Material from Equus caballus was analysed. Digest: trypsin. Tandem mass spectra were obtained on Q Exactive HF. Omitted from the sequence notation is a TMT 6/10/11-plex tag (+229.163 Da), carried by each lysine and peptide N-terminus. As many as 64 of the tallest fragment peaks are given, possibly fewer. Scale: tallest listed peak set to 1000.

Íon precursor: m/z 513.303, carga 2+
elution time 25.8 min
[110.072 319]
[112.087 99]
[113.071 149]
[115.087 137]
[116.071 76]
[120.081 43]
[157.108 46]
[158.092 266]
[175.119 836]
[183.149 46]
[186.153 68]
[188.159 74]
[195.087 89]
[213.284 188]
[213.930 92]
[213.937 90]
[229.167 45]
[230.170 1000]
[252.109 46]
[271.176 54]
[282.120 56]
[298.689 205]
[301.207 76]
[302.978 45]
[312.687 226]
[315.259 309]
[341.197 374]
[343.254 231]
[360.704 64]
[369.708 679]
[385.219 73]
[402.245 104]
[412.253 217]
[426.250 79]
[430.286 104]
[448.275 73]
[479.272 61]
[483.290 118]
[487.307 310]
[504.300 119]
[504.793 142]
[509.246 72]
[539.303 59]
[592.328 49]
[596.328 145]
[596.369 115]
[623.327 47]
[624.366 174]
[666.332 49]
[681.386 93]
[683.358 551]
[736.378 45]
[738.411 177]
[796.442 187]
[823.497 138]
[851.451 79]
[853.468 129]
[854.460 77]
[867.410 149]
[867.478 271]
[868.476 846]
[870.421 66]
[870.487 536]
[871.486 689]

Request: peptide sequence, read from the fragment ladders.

Precursor m/z 513.303, charge 2+, neutral mass 1024.591 Da.

Start at 19.018 (water plus a proton) and follow the y series from the C-terminus:
y1 175.119: +156.101 = R
y ion 402.245: +227.126 = a gap that may be A + R, or L/I + N, or Q + V (this step gives no order)
y ion 539.303: +137.058 = H
y ion 596.328: +57.025 = G
y ion 683.358: +87.030 = S
What remains between the final y ion and the whole peptide (MH+)? 342.24 = L/I with the terminal +229.16

Reading from the N-terminal end, the b series starts at a proton (1.007):
b1 343.254: +342.247 = L/I with the terminal +229.16
b2 430.286: +87.032 = S
b3 487.307: +57.021 = G
b4 624.366: +137.059 = H
b5 681.386: +57.020 = G
b6 738.411: +57.025 = G
MH+ less water exceeds the last b ion by 269.18, corresponding to a gap that may be L/I + R (this step gives no order)

b 738.411 plus y 175.119 differs from the neutral mass plus two protons by 113.08 = L/I

The spectrum is assigned to ISGHGGLR, calculated mass 1024.598 Da. The ladders do not distinguish L from I.

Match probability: 99%
Assignments: 175.119 [y1] | 402.245 [y4] | 539.303 [y5] | 596.328 [y6] | 683.358 [y7] | 343.254 [b1] | 430.286 [b2] | 487.307 [b3] | 624.366 [b4] | 312.687 [b4^2+] | 681.386 [b5] | 341.197 [b5^2+] | 738.411 [b6] | 369.708 [b6^2+] | 426.250 [b7^2+] | 157.108 [y1-H2O] | 158.092 [y1-NH3] | 271.176 [y2-NH3] | 385.219 [y4-NH3] | 666.332 [y7-NH3] | 360.704 [b6-H2O^2+] | 315.259 [a1] | 596.369 [a4] | 504.300 [precursor-H2O^2+] | 504.793 [precursor-NH3^2+] | 195.087 [int(GH)] | 252.109 [int(GHG)] | 282.120 [int(SGH)] | 110.072 [immonium H] | 112.087 [immonium R-NH3] | 230.170 [whole tag]